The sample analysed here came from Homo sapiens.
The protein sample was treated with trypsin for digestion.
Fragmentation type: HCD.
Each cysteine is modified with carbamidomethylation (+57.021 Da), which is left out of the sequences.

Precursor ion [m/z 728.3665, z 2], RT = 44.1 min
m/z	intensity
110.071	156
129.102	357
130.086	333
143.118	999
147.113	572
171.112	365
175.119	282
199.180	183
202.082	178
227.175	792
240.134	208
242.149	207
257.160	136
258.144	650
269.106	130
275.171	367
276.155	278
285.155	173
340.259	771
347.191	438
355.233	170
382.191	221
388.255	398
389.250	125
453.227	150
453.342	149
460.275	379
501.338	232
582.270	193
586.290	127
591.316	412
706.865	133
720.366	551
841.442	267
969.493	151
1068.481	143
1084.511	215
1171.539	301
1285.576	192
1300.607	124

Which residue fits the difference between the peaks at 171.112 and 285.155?
With a residue mass of 114.043, asparagine (N) matches the gap of 114.043.

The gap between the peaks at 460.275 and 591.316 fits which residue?
The peaks are 131.041 apart, matching methionine (M) with residue mass 131.040.

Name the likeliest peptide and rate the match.
GLNSDQLHMLAEK
Reliability: secure, 99%

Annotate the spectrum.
[(110.07, "imm(H)"), (129.10, "y1-H2O"), (130.09, "y1-NH3"), (143.12, "a2"), (147.11, "y1"), (171.11, "b2"), (202.08, "internal NS"), (242.15, "internal QL"), (257.16, "a3"), (258.14, "y2-H2O"), (269.11, "internal HM"), (276.16, "y2"), (285.16, "b3"), (347.19, "y3"), (382.19, "internal LHM"), (453.23, "internal HMLA"), (460.28, "y4"), (586.29, "y10++"), (591.32, "y5")]

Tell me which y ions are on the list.
y1, y2, y3, y4, y5 and y10.

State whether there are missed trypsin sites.
No.